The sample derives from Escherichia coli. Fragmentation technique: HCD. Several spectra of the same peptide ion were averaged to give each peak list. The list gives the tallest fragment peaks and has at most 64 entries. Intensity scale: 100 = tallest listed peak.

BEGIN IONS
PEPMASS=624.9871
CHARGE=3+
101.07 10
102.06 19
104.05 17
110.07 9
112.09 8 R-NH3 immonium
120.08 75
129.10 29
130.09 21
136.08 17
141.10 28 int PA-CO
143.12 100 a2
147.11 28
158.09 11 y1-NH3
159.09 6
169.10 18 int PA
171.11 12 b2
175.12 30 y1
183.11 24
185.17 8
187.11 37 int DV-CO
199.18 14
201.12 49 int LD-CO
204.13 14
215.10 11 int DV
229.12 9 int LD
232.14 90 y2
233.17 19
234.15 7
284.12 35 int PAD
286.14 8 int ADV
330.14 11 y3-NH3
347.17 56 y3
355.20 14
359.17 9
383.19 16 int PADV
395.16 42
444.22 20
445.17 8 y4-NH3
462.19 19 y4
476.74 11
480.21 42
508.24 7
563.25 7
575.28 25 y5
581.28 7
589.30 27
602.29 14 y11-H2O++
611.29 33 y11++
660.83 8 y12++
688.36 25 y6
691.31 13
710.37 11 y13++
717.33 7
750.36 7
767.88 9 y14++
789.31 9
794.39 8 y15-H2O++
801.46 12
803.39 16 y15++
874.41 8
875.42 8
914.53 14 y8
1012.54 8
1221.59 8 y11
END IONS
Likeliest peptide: GLPADVVPGDILLLDDGR, carrying a potassium ion in place of a proton (+37.956 Da) at an undetermined site
Reliability: 99%
Lower-ranked matches: -
Protein match: Pyruvate kinase II (pykA, P21599) | Protein positions: 116-133 | Protein's organism: Escherichia coli